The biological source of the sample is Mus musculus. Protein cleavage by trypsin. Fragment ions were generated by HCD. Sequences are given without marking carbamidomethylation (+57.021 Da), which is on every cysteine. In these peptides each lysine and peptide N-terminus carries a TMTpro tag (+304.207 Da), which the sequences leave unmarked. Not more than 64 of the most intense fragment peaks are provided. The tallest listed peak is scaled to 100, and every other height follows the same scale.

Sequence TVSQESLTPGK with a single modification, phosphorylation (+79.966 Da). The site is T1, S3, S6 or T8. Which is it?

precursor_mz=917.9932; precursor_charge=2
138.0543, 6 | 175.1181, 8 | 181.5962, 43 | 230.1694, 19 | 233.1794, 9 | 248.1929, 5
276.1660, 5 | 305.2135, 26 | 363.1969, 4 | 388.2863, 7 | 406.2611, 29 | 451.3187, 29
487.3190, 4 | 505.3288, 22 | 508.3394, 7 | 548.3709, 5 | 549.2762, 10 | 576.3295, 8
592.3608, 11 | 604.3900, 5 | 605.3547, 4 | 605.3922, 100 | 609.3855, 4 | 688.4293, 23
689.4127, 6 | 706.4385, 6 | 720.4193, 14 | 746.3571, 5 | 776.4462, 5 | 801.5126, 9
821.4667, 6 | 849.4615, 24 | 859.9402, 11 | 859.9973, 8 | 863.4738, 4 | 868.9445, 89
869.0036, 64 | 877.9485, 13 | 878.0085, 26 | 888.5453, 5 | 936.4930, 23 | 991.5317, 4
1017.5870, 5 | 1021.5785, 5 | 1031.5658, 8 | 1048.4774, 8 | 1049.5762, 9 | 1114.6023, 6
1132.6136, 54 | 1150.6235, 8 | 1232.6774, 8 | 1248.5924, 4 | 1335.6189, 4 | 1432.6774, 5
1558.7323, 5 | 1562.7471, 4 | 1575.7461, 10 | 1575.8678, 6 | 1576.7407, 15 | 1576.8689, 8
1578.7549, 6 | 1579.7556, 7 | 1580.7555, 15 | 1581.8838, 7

T8 is the site: TVSQESLT(+79.97)PGK. The ion evidence from b6+ at 936.4930 and b7+ at 1049.5762 matches a modified T8 and not a modification on S6. The evidence from b4+ at 720.4193, b5+ at 849.4615 and b6+ at 936.4930 fits T8 and not S3. Placement on T8 fits b1+ at 406.2611, b5+ at 849.4615 and b6+ at 936.4930; placement on T1 does not.

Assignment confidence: 0.99
Peaks accounted for: intact tag at 305.2135 | b1+ at 406.2611 | y1+ at 451.3187 | b2-H2O+ at 487.3190 | b2+ at 505.3288 | y2+ at 508.3394 | y7-H2O++ at 549.2762 | b3+ at 592.3608 | y3+ at 605.3922 | y4-H3PO4+ at 688.4293 | b4+ at 720.4193 | y5-H3PO4+ at 801.5126 | a5+ at 821.4667 | b5+ at 849.4615 | precursor-H3PO4++ at 869.0036 | y6-H3PO4+ at 888.5453 | b6+ at 936.4930 | y7-H3PO4+ at 1017.5870 | a7+ at 1021.5785 | b7-H2O+ at 1031.5658 | b7+ at 1049.5762 | b8-H3PO4+ at 1132.6136 | y9-H3PO4+ at 1232.6774